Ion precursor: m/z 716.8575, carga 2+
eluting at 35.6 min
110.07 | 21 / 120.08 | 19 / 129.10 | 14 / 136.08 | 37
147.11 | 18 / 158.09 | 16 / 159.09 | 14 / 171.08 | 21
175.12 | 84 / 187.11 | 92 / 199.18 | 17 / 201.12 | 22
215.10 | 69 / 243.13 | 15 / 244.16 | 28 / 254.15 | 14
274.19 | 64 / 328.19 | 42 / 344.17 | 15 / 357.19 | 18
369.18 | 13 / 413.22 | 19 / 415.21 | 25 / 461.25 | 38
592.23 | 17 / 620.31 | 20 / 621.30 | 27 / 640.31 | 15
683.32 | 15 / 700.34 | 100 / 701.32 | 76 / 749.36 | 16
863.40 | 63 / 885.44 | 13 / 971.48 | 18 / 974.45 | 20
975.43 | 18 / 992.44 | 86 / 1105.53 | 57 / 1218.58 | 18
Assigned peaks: 175.12 -> y(1) +R, 274.19 -> y(2) +V, 621.30 -> y(5) +TMD, 749.36 -> y(6) +Q, 863.40 -> y(7) +N, 992.44 -> y(8) +E, 1105.53 -> y(9) +L, 215.10 -> b(2) +VD, 328.19 -> b(3) +I, 158.09 -> y(1)-17, 187.11 -> a(2), 243.13 -> int. LE
Call: VDILENQTMDVR
Estimated confidence: 99%
Other candidates: none found
Theoretical neutral mass: 1431.7028 Da; Precursor error: -1.6 ppm; Cleavages seen: 8 of 11; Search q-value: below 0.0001; Protein match: Glutathione S-transferase (GSTM1, A4IFG0); Residues whose order the peaks leave open: V1-D2, T8-D10

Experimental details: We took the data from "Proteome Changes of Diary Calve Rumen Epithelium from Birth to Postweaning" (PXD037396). Sample organism: Bos taurus. The sample: strain: Holstein; material: rumen epithelium. The protease used was trypsin. MS/MS on Q Exactive HF, fragmentation by HCD.